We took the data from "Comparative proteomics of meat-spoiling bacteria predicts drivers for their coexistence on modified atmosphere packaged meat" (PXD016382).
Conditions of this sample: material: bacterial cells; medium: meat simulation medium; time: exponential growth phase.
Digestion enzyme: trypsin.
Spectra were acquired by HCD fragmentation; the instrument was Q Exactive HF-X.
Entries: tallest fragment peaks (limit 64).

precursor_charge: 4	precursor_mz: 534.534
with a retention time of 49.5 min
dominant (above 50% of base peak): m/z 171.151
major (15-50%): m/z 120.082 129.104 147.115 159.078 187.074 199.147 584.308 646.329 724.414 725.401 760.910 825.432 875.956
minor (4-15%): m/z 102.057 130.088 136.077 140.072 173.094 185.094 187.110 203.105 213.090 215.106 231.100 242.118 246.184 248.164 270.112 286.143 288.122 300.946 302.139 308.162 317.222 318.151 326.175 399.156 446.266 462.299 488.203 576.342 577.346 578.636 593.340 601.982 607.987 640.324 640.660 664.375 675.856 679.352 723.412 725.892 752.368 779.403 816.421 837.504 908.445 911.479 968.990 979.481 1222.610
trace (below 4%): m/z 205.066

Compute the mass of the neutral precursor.
Applying (m/z − 1.00728) × 4 yields 2134.107 Da.

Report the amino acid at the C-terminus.
Lysine, i.e. K.

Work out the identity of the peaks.
102.06 = immonium E | 120.08 = immonium F | 129.10 = y1-H2O | 130.09 = y1-NH3 | 147.12 = y1 | 159.08 = internal-DA-CO | 171.15 = a2 | 173.09 = internal-AT | 187.07 = internal-DA | 187.11 = internal-VD-CO | 199.15 = b2 | 203.11 = internal-TE-CO | 213.09 = internal-TE-H2O | 215.11 = internal-VD | 231.10 = internal-TE | 246.18 = y2 | 270.11 = internal-DAT-H2O | 286.14 = internal-VDA | 288.12 = internal-DAT | 302.14 = internal-ATE | 317.22 = y3 | 446.27 = y4 | 584.31 = y16^3+ | 593.34 = y5 | 607.99 = y17^3+ | 646.33 = y18^3+ | 664.38 = y6 | 675.86 = y12^2+ | 679.35 = y19^3+ | 760.91 = y14^2+ | 779.40 = y7 | 816.42 = y15-H2O^2+ | 825.43 = y15^2+ | 875.96 = y16^2+ | 908.45 = y8 | 911.48 = y17^2+ | 968.99 = y18^2+ | 979.48 = y9 | 1222.61 = y11

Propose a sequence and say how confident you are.
VVDATEAVKDKAEDAFEAVK [firm, 99%]

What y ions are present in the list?
y1, y2, y3, y4, y5, y6, y7, y8, y9, y11, y12, y14, y15, y16, y17, y18 and y19.

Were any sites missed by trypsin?
2 missed: after K9 and K11.

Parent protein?
CsbD family protein (KII88_07710, A0AB35G0F8, Leuconostoc gelidum), residues 48 to 67 (other genes whose proteins hold it: 1).

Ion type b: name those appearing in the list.
b2.